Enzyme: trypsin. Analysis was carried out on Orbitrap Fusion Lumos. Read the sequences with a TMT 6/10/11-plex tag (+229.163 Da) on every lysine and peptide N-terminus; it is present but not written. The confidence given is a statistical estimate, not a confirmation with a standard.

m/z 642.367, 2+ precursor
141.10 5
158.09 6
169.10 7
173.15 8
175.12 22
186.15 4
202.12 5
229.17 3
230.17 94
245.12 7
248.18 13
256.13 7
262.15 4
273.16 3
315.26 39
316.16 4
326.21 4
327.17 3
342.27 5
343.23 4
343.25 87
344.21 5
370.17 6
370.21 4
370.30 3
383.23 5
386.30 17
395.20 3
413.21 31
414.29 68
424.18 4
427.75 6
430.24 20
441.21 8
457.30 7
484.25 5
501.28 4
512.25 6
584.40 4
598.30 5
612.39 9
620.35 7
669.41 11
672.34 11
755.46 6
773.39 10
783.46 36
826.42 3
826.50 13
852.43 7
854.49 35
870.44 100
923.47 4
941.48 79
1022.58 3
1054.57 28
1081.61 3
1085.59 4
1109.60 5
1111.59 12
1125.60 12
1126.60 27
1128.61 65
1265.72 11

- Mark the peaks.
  [(175.12, "y1 +R"), (262.15, "y2 +S"), (430.24, "y4 +PA"), (501.28, "y5 +A"), (672.34, "y7 +GN"), (773.39, "y8 +T"), (870.44, "y9 +P"), (941.48, "y10 +A"), (343.25, "b1 +L"), (414.29, "b2 +A"), (612.39, "b4 +PT"), (669.41, "b5 +G"), (783.46, "b6 +N"), (854.49, "b7 +A"), (1022.58, "b9 +PA"), (158.09, "y1-NH3"), (245.12, "y2-NH3"), (316.16, "y3-NH3"), (413.21, "y4-NH3"), (484.25, "y5-NH3"), (598.30, "y6-NH3"), (852.43, "y9-H2O"), (923.47, "y10-H2O"), (315.26, "a1"), (386.30, "a2"), (584.40, "a4"), (755.46, "a6"), (826.50, "a7"), (141.10, "internal AP-CO"), (169.10, "internal AP"), (256.13, "internal PTG"), (327.17, "internal APTG"), (370.17, "internal PTGN"), (441.21, "internal PTGNA"), (230.17, "intact tag")]

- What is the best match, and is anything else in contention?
  LAPTGNAPASR
Match confidence: 99%